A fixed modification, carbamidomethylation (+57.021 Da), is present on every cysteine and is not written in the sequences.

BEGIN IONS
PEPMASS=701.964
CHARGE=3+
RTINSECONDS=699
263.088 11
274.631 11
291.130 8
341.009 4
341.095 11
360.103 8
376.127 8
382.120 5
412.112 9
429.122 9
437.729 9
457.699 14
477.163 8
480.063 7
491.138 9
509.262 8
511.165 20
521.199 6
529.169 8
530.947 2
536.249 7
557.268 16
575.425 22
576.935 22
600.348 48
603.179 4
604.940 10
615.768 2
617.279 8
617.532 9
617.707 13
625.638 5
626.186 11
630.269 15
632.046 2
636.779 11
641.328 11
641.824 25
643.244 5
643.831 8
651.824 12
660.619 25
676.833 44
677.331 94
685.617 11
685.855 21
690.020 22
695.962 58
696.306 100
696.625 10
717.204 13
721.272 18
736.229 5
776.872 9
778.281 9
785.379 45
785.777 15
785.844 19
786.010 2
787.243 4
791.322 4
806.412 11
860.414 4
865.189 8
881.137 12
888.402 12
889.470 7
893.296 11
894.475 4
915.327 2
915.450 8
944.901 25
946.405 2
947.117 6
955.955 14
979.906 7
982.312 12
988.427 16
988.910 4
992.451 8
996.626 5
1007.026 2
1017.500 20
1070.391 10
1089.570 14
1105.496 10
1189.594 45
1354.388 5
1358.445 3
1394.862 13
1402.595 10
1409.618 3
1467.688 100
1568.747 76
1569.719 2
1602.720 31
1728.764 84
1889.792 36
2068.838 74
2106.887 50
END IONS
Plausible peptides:
#1 QSCCTDYTAECKPQVTR [very high]
Backbone bonds with an ion: 9 of 16; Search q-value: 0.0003; Protein: Vitronectin (VTN, P04004); Species: Homo sapiens; Measured neutral mass: 2102.870 Da
Assigned peaks:
mz,ion
376.13,b3
509.26,y8²⁺
600.35,y5
630.27,y15³⁺
676.83,y11²⁺
695.96,precursor-H2O³⁺
944.90,y15²⁺
979.91,y16-NH3²⁺
988.43,y16²⁺
1017.50,y8
1189.59,y10
1358.45,b11-H2O
1467.69,y12
1568.75,y13
1728.76,y14

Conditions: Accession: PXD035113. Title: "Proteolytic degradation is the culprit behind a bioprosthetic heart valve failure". Sample species: Homo sapiens. Proteins were proteolysed with trypsin. The measurements were made on maXis.